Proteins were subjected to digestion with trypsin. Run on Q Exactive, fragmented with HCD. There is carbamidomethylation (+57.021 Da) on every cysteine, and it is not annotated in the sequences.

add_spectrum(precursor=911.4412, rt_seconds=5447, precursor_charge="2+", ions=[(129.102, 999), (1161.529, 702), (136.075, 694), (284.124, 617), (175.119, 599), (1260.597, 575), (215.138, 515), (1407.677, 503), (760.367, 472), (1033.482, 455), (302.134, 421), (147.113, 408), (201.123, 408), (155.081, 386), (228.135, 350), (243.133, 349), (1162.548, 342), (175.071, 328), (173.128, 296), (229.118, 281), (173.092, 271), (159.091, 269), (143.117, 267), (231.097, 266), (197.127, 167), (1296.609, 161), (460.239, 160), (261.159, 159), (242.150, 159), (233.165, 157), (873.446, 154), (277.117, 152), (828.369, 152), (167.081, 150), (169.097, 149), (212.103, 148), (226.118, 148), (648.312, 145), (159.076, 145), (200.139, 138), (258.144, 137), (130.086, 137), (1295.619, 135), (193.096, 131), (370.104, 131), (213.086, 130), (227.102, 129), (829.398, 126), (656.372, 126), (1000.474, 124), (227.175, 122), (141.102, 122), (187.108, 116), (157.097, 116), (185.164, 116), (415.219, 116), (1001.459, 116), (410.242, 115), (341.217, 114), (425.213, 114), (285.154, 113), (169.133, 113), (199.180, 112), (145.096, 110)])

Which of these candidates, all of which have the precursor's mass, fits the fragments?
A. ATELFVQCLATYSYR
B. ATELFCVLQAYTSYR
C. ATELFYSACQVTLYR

A: ATELFVQCLATYSYR.

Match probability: 0.99
Assigned peaks: immonium Y = 136.075; a2 = 145.096; b2-H2O = 155.081; b2 = 173.092; y1 = 175.119; b3-H2O = 284.124; b3 = 302.134; b4 = 415.219; y3 = 425.213; y6 = 760.367; y7 = 873.446; y8 = 1033.482; y9 = 1161.529; y10 = 1260.597; y11 = 1407.677